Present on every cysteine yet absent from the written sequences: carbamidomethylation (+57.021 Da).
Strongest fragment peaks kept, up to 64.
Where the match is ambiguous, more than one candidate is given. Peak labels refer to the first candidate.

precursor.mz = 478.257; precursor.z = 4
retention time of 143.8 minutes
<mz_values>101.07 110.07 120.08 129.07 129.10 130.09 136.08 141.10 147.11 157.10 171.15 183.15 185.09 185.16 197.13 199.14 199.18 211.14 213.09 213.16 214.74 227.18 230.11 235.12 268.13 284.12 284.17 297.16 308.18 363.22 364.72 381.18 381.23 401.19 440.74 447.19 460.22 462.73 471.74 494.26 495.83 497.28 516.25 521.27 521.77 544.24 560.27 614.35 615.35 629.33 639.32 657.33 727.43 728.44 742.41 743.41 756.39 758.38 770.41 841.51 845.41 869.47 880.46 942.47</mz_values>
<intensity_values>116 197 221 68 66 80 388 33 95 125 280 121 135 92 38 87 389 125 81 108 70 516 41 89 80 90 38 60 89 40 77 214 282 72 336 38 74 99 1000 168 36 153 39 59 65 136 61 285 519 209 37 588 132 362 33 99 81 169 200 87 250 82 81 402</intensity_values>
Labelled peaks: 110.07 [immonium H] | 120.08 [immonium F] | 129.10 [y1-H2O] | 130.09 [y1-NH3] | 136.08 [immonium Y] | 147.11 [y1] | 157.10 [internal PS-CO] | 183.15 [a2] | 185.09 [internal PS] | 185.16 [internal VL-CO] | 197.13 [internal VP] | 211.14 [b2] | 213.16 [internal VL] | 235.12 [internal PH] | 284.12 [internal PGE] | 284.17 [y2] | 363.22 [y3-H2O] | 381.18 [internal PPGE] | 381.23 [y3] | 447.19 [internal PGEY] | 462.73 [y8-H2O++] | 471.74 [y8++] | 494.26 [b5] | 521.27 [y9++] | 521.77 [y9++ M+1] | 544.24 [internal PPGEY] | 629.33 [a6] | 639.32 [b6-H2O] | 657.33 [b6] | 756.39 [b7] | 758.38 [y6] | 845.41 [y7] | 869.47 [b8] | 942.47 [y8]
Assignment: LPPGEYVLVPSTFEPHK
Estimated probability: 60%
Close rivals: LPPGEYIVVPSTFEPHK [30%]
The fragments do not clearly separate these candidates.
Precursor neutral mass: 1908.999 Da

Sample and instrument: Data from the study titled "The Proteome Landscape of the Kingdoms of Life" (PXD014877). Sample details: organism: Gallus gallus; fraction: high-pH fraction 7. Proteolytic enzyme: trypsin. Acquired on Q Exactive with HCD.